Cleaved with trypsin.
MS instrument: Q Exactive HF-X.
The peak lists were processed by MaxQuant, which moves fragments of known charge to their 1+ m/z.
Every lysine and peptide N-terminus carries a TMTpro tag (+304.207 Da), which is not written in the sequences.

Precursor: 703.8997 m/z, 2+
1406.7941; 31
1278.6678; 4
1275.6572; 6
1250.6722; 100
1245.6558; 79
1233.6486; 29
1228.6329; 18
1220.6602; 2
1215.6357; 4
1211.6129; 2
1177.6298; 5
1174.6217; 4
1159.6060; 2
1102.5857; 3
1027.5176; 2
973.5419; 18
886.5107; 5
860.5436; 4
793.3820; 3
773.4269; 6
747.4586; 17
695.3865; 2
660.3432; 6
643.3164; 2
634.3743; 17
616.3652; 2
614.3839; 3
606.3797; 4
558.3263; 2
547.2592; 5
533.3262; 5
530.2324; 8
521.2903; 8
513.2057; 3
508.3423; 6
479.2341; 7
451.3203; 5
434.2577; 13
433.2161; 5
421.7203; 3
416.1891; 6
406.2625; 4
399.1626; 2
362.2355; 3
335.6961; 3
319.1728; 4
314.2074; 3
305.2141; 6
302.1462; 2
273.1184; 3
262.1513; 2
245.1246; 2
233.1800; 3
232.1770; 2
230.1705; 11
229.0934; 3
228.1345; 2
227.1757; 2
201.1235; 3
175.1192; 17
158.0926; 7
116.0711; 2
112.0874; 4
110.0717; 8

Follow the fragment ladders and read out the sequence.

Precursor m/z 703.8997, charge 2+, neutral mass 1405.785 Da.

y series from the C-terminal end, starting value H2O + H+ (19.018):
y1 175.1192: +156.1014 = R
y2 262.1513: +87.0321 = S
y3 319.1728: +57.0215 = G
y4 433.2161: +114.0433 = N
y5 547.2592: +114.0431 = N
y6 660.3432: +113.0840 = L/I
y7 773.4269: +113.0837 = L/I
y8 886.5107: +113.0838 = L/I
y9 973.5419: +87.0312 = S
From the last y ion up to MH+: 433.25 = E with the terminal +304.21

b series (read from the N-terminus; start 1.007, a proton):
b1 434.2577: +433.2504 = E with the terminal +304.21
b2 521.2903: +87.0326 = S
b3 634.3743: +113.0840 = L/I
b4 747.4586: +113.0843 = L/I
b5 860.5436: +113.0850 = L/I

The peptide in the match is ESILINNGSR, at 1405.785 Da by calculation. These steps cannot tell L from I.

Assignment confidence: 99%
Explained peaks:
y1	175.1192
y2	262.1513
y3	319.1728
y4	433.2161
y5	547.2592
y6	660.3432
y7	773.4269
y8	886.5107
y9	973.5419
b1	434.2577
b2	521.2903
b3	634.3743
b4	747.4586
b5	860.5436
y1-NH3	158.0926
y2-NH3	245.1246
y3-NH3	302.1462
y4-NH3	416.1891
y5-NH3	530.2324
y6-NH3	643.3164
b3-H2O	616.3652
a1	406.2625
a3	606.3797
parent-NH3++	695.3865
parent	1406.7941
int SIL	314.2074
Imm-R-NH3	112.0874
cleaved tag	305.2141